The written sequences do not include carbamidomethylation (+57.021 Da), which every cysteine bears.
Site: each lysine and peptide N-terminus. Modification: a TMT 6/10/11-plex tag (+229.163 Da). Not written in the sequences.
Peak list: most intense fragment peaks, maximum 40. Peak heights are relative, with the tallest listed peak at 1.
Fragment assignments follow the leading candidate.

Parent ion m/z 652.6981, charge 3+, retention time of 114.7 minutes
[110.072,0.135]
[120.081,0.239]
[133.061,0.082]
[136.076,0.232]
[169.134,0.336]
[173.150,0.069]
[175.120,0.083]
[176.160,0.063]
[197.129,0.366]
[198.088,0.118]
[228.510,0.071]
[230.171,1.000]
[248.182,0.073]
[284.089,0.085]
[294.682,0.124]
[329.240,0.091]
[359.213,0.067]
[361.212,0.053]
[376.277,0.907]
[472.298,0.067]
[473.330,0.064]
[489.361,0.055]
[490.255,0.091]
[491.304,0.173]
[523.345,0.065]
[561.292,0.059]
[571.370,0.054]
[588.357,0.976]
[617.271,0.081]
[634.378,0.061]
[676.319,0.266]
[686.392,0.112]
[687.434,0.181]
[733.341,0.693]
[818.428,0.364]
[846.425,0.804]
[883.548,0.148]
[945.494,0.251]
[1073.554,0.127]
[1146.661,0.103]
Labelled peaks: 376.277 is y1 | 491.304 is y2 | 588.357 is y3 | 294.682 is y3(2+) | 883.548 is y6 | 361.212 is b1 | 490.255 is b2 | 561.292 is b3 | 676.319 is b4 | 733.341 is b5 | 846.425 is b6 | 945.494 is b7 | 1073.554 is b8 | 818.428 is a6 | 169.134 is internal PV-CO | 197.129 is internal PV | 230.171 is intact tag
Proposed sequence: MEADGLVQPVVPDK, 0.99
Chemical formula: C81[13C]8H148N18[15N]2O26S
Monoisotopic mass: 1955.0803 Da
Cleavages seen: 11 of 13
Protein's organism: Saccharomyces cerevisiae
Observed mass: 1955.072 Da

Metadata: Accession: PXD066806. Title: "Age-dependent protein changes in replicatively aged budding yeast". Biological source: Saccharomyces cerevisiae. Sample conditions: strain: BY4743 (diploid); material: isolated nuclei. Proteolysis was carried out with trypsin. Mass spectrometer: Q Exactive.